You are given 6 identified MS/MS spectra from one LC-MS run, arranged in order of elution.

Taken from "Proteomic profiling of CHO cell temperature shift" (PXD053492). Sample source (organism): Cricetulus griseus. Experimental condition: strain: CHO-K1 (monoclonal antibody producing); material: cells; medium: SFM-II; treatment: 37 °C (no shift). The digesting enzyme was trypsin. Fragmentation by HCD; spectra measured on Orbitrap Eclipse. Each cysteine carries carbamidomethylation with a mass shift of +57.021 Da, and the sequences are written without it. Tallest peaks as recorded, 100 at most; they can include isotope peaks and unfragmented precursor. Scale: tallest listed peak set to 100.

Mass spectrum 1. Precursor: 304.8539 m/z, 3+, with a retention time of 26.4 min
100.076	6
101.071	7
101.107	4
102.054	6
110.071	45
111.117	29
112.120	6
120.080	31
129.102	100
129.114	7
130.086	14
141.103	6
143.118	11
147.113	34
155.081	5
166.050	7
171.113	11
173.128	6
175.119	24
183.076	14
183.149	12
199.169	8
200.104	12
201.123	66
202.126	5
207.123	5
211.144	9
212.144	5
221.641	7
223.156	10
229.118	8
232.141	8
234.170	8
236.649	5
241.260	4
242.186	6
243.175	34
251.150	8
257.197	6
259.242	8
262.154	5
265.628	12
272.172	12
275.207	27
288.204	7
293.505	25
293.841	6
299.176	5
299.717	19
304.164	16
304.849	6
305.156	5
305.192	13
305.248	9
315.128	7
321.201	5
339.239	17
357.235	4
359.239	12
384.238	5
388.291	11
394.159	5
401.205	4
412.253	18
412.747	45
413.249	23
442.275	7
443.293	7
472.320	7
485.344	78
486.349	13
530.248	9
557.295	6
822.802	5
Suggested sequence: AQDLPLKK
Confidence: confident, 99%
Labelled peaks: 147.11 -> y1 | 275.21 -> y2 | 388.29 -> y3 | 485.34 -> y4 | 243.18 -> y4++ | 299.72 -> y5++ | 200.10 -> b2 | 315.13 -> b3 | 129.10 -> y1-H2O | 130.09 -> y1-NH3 | 257.20 -> y2-H2O | 412.25 -> y7-H2O++ | 412.75 -> y7-NH3++ | 183.08 -> b2-NH3 | 299.18 -> precursor-NH3+++ | 339.24 -> internal-PLK | 101.07 -> immonium Q | 101.11 -> immonium K | 413.25 -> y7-NH3++ M+1 | 486.35 -> y4 M+1

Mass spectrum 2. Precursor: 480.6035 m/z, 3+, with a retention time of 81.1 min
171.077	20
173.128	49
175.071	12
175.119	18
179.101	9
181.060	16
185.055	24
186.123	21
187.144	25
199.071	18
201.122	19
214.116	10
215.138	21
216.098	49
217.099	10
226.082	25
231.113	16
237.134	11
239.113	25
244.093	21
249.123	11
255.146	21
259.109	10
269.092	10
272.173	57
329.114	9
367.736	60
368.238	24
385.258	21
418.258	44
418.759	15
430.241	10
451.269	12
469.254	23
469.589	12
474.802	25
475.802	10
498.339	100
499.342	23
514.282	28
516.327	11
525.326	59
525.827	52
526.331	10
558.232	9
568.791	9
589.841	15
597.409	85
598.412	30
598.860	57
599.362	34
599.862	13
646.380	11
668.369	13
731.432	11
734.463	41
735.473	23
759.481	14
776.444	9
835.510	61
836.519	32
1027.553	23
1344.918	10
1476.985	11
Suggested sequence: NEFTITHVLIPR
Confidence: confident, 99%
Labelled peaks: 175.12 -> y1 | 272.17 -> y2 | 385.26 -> y3 | 498.34 -> y4 | 597.41 -> y5 | 734.46 -> y6 | 367.74 -> y6++ | 835.51 -> y7 | 418.26 -> y7++ | 474.80 -> y8++ | 525.33 -> y9++ | 598.86 -> y10++ | 244.09 -> b2 | 255.15 -> y2-NH3 | 516.33 -> y9-H2O++ | 226.08 -> b2-H2O | 216.10 -> a2 | 187.14 -> internal-TI-CO | 215.14 -> internal-TI | 231.11 -> internal-FT-H2O | 237.13 -> internal-HV | 239.11 -> internal-TH | 249.12 -> internal-FT | 217.10 -> a2 M+1 | 368.24 -> y6++ M+1 | 418.76 -> y7++ M+1 | 499.34 -> y4 M+1 | 525.83 -> y9++ M+1 | 526.33 -> y9++ M+2 | 598.41 -> y5 M+1 | 599.36 -> y10++ M+1 | 599.86 -> y10++ M+2 | 836.52 -> y7 M+1

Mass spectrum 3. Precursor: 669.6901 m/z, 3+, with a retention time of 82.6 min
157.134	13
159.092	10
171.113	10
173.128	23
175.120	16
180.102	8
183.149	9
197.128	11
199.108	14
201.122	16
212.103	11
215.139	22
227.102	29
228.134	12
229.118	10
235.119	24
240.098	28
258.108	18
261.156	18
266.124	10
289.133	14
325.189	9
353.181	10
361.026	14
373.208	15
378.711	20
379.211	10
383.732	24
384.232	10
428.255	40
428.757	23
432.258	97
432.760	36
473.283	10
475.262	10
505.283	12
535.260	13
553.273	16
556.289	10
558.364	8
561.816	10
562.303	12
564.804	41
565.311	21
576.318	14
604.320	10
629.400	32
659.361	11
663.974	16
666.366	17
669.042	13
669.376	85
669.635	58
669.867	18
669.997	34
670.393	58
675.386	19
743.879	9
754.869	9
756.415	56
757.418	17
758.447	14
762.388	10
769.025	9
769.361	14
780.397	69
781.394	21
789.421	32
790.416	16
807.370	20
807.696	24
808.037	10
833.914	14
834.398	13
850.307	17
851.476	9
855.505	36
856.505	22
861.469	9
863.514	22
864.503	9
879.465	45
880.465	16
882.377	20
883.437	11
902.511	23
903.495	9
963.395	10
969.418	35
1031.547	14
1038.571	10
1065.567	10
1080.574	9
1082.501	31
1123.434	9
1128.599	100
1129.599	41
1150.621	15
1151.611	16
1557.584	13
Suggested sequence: HQLSSLNVPELNSINVSR
Confidence: confident, 99%
Labelled peaks: 175.12 -> y1 | 475.26 -> y4 | 675.39 -> y6 | 789.42 -> y7 | 902.51 -> y8 | 1031.55 -> y9 | 1128.60 -> y10 | 564.80 -> y10++ | 266.12 -> b2 | 553.27 -> b5 | 666.37 -> b6 | 780.40 -> b7 | 879.47 -> b8 | 556.29 -> y10-NH3++ | 535.26 -> b5-H2O | 762.39 -> b7-H2O | 861.47 -> b8-H2O | 851.48 -> a8 | 781.39 -> b7 M+1 | 880.47 -> b8 M+1 | 1129.60 -> y10 M+1

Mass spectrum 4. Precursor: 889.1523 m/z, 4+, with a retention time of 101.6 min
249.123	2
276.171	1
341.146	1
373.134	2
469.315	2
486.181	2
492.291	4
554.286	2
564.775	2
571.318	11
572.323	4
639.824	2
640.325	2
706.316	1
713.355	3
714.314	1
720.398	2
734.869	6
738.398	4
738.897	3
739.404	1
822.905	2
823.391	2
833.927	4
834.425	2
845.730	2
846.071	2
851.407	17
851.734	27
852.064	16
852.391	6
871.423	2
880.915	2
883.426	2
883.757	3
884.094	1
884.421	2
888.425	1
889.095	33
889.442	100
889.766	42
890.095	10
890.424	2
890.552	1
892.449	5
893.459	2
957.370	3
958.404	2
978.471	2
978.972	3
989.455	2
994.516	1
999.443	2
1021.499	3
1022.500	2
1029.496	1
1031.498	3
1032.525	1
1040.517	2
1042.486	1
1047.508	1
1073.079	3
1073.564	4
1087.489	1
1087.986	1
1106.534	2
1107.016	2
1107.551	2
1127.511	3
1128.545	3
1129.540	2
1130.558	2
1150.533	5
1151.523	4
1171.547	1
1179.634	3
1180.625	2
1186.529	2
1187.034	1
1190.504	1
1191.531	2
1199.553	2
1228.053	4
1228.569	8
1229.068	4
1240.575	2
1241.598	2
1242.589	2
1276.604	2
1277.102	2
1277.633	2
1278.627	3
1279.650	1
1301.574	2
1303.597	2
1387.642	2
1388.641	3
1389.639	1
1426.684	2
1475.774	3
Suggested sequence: [+42.0106]-AEQDVENELLDYDEDEEPQAPQESTPAPPKK
Confidence: fairly confident, 90%
Labelled peaks: 469.32 -> y4 | 1179.63 -> y11 | 1475.77 -> y14 | 738.40 -> y14++ | 989.46 -> y18++ | 1242.59 -> y22++ | 486.18 -> b4 | 957.37 -> b8 | 738.90 -> y14++ M+1 | 739.40 -> y14++ M+2

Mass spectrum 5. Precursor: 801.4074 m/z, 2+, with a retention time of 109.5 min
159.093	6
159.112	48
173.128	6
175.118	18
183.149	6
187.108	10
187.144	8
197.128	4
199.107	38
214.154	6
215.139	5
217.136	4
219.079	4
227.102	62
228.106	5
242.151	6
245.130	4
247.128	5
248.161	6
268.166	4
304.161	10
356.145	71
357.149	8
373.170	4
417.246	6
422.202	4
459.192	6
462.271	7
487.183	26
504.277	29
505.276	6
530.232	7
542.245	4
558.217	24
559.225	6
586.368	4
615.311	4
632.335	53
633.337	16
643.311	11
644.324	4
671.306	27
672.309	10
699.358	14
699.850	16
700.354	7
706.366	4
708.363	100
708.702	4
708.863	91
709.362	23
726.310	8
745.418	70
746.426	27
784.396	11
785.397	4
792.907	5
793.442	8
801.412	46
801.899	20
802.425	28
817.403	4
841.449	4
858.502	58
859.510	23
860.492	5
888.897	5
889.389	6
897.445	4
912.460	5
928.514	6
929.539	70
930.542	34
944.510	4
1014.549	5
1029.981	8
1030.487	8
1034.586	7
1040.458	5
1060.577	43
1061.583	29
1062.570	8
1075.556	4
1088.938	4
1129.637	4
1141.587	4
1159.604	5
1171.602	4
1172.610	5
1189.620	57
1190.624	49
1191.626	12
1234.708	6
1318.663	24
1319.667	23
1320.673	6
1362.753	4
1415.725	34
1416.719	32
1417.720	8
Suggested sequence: SVPEEMALLQSLER
Confidence: confident, 99%
Labelled peaks: 175.12 -> y1 | 304.16 -> y2 | 417.25 -> y3 | 504.28 -> y4 | 632.34 -> y5 | 745.42 -> y6 | 858.50 -> y7 | 929.54 -> y8 | 1060.58 -> y9 | 1189.62 -> y10 | 1318.66 -> y11 | 1415.73 -> y12 | 708.36 -> y12++ | 187.11 -> b2 | 542.25 -> b5 | 615.31 -> y5-NH3 | 1171.60 -> y10-H2O | 699.36 -> y12-H2O++ | 699.85 -> y12-NH3++ | 726.31 -> b7-H2O | 159.11 -> a2 | 801.41 -> precursor++ | 197.13 -> internal-VP | 199.11 -> internal-PE-CO | 214.15 -> internal-LQ-CO | 227.10 -> internal-PE | 242.15 -> internal-LQ | 356.15 -> internal-PEE | 487.18 -> internal-PEEM | 671.31 -> internal-PEEMAL | 228.11 -> internal-PE M+1 | 357.15 -> internal-PEE M+1 | 505.28 -> y4 M+1 | 633.34 -> y5 M+1 | 672.31 -> internal-PEEMAL M+1 | 700.35 -> y12-NH3++ M+1 | 708.86 -> y12++ M+1 | 709.36 -> y12++ M+2 | 746.43 -> y6 M+1 | 859.51 -> y7 M+1 | 930.54 -> y8 M+1 | 1061.58 -> y9 M+1 | 1172.61 -> y10-H2O M+1 | 1190.62 -> y10 M+1 | 1191.63 -> y10 M+2 | 1319.67 -> y11 M+1 | 1320.67 -> y11 M+2 | 1416.72 -> y12 M+1 | 1417.72 -> y12 M+2

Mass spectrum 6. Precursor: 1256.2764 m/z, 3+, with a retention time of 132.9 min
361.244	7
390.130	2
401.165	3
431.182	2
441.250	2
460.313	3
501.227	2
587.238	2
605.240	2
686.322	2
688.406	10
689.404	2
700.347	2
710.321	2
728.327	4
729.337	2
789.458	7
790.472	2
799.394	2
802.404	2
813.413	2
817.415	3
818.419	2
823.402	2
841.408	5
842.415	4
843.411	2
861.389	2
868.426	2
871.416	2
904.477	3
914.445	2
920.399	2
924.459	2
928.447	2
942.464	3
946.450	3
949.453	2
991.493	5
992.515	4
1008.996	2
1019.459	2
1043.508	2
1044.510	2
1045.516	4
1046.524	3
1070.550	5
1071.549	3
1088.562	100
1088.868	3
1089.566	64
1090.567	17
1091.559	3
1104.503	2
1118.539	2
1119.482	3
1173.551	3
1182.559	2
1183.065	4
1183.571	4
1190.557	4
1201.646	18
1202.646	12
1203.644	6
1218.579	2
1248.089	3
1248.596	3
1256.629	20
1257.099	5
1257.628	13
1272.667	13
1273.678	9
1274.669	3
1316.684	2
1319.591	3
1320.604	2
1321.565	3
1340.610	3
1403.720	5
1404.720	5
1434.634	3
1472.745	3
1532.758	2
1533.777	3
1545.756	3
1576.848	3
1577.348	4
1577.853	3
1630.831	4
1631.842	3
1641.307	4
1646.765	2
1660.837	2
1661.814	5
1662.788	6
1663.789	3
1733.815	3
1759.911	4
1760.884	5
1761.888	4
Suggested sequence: GMVSLSEIEVSLAKDAESSTAEEMALPSDTPMVLTK
Confidence: confident, 99%
Labelled peaks: 361.24 -> y3 | 460.31 -> y4 | 688.41 -> y6 | 789.46 -> y7 | 904.48 -> y8 | 991.49 -> y9 | 1088.56 -> y10 | 1201.65 -> y11 | 1272.67 -> y12 | 1403.72 -> y13 | 1532.76 -> y14 | 1661.81 -> y15 | 1104.50 -> y21++ | 817.42 -> b8 | 946.45 -> b9 | 1045.52 -> b10 | 1316.68 -> b13 | 1630.83 -> b16 | 1182.56 -> b23++ | 1248.09 -> b24++ | 1070.55 -> y10-H2O | 686.32 -> b7-H2O | 799.39 -> b8-H2O | 928.45 -> b9-H2O | 1009.00 -> b20-H2O++ | 1044.51 -> b21-H2O++ | 1173.55 -> b23-H2O++ | 390.13 -> internal-EEM | 401.17 -> internal-PSDT | 441.25 -> internal-PMVL | 689.40 -> y6 M+1 | 818.42 -> b8 M+1 | 1046.52 -> b10 M+1 | 1071.55 -> y10-H2O M+1 | 1089.57 -> y10 M+1 | 1090.57 -> y10 M+2 | 1183.07 -> b23++ M+1 | 1183.57 -> b23++ M+2 | 1202.65 -> y11 M+1 | 1203.64 -> y11 M+2 | 1248.60 -> b24++ M+1 | 1273.68 -> y12 M+1 | 1404.72 -> y13 M+1 | 1631.84 -> b16 M+1